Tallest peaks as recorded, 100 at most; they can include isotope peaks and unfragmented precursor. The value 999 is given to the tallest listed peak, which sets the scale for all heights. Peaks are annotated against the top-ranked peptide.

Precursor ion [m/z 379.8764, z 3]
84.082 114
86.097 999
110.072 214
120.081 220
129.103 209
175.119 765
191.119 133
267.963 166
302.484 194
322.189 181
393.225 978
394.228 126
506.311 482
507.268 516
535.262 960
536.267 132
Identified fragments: 86.097 -> immonium L/I; 120.081 -> immonium F; 175.119 -> y1; 322.189 -> y2; 393.225 -> y3; 394.228 -> y3 isotope; 506.311 -> y4; 507.268 -> a5; 535.262 -> b5; 536.267 -> b5 isotope
Assignment: YRGSAPLAFR [firm, 99%]
Mods: none; Theoretical neutral mass: 1136.6091 Da; Mass error: -1.5 ppm; Bond coverage: 5 of 9; Precursor neutral mass: 1136.607 Da

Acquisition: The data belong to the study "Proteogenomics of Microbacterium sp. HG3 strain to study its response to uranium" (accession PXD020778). Sample species: Microbacterium sp. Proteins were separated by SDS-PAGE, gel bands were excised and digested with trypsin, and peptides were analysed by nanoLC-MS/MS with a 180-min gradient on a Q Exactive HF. Conditions of this sample: strain: HG3. For digestion, trypsin was used. The mass spectrometer used for acquisition was Q Exactive HF.